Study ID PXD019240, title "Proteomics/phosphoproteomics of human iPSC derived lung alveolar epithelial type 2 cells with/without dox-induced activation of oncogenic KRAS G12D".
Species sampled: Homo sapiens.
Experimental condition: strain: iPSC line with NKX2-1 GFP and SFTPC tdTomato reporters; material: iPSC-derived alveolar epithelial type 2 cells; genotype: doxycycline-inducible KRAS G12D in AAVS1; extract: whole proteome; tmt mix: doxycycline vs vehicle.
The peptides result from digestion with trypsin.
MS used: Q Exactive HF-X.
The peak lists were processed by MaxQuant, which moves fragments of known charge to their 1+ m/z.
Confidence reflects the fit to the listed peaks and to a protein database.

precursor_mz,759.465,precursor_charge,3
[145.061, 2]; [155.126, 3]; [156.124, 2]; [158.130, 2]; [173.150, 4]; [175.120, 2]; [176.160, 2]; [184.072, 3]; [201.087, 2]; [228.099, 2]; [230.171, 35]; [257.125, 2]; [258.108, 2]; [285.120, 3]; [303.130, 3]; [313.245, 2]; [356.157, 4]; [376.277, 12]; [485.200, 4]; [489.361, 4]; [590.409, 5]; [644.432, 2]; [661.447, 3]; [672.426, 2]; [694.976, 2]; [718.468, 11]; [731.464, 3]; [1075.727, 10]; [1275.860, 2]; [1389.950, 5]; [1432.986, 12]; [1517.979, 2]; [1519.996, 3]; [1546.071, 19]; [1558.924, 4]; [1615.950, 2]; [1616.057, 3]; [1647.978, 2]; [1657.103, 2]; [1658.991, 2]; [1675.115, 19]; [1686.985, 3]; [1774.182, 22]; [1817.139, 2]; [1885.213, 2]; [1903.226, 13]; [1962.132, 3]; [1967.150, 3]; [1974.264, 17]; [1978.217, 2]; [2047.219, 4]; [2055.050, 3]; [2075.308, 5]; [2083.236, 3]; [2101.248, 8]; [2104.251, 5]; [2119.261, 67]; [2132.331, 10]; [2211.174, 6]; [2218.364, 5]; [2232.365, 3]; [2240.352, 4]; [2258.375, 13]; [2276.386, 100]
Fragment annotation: b2 = 145.061; b3-H2O = 184.072; tag ion = 230.171; b4-H2O = 285.120; b4 = 303.130; b5-H2O = 356.157; y1 = 376.277; b6-H2O = 485.200; y2 = 489.361; y3 = 590.409; y4 = 661.447; y5 = 718.468; y6 = 1075.727; y7 = 1432.986; y8 = 1546.071; b11 = 1558.924; b12 = 1615.950; y9-H2O = 1657.103; a13 = 1658.991; y9 = 1675.115; b13 = 1686.985; y10 = 1774.182; y11-H2O = 1885.213; y11 = 1903.226; y12 = 1974.264; y13 = 2075.308; y14 = 2132.331; prec = 2276.386
Top candidate: GSGTAEVELK(+229.16)K(+229.16)GATLK(+229.16)
Confidence: very high, 99%
Mods: a TMT 6/10/11-plex tag on K10, a TMT 6/10/11-plex tag on K11 and a TMT 6/10/11-plex tag on K16
Elemental formula: C92[13C]12H181N22[15N]3O30
Bond coverage: 14 of 15
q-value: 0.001
From protein: Pyruvate kinase PKM (PKM, P14618)
Location: 126-141
Species: Homo sapiens
Precursor neutral mass: 2275.373 Da
Stretches of unproven order: G1-S2